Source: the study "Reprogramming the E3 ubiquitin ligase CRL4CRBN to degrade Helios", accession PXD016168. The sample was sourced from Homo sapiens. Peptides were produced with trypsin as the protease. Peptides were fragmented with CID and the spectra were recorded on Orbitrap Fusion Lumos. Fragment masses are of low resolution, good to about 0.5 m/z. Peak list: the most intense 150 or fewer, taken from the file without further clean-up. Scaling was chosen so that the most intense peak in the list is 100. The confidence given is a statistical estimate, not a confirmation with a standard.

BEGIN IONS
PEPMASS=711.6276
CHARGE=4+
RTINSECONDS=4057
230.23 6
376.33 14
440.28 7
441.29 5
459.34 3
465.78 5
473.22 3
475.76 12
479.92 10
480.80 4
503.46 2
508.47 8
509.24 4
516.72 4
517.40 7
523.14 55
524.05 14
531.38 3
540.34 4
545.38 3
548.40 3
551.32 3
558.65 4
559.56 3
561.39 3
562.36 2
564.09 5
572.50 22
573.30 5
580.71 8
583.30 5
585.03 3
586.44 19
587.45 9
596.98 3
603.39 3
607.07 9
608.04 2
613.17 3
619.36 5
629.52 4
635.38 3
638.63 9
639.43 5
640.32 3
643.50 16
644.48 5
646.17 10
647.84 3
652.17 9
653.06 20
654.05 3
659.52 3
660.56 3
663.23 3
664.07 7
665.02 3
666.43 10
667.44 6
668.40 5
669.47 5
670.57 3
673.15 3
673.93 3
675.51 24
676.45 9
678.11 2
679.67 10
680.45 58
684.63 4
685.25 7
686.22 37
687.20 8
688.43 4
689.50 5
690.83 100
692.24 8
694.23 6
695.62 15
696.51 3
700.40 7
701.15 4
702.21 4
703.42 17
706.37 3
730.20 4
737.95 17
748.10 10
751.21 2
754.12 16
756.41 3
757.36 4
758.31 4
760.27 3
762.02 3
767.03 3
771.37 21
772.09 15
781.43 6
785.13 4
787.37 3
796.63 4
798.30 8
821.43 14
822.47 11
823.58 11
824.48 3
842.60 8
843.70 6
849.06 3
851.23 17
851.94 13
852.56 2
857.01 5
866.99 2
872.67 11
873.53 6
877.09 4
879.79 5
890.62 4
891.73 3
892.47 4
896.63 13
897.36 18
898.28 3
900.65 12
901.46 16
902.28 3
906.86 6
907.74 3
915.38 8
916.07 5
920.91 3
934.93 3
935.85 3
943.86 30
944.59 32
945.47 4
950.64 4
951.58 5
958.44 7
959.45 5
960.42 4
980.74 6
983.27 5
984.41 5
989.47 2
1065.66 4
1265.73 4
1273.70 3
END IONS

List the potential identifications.
- (tmt)-AMEEMHGQC(cam)LGPNDTK(tmt)PIK(tmt) 0.99

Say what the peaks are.
376.33,y1
479.92,b6++
523.14,y5++
561.39,b3
572.50,b8++
586.44,y3
587.45,y3 isotope
643.50,b9-H2O++
652.17,b9++
686.22,y8++
771.37,y10++
821.43,b5
823.58,b18+++
851.23,y11++
900.65,b14++
943.86,y4 or y13++
958.44,b6
959.45,b6 isotope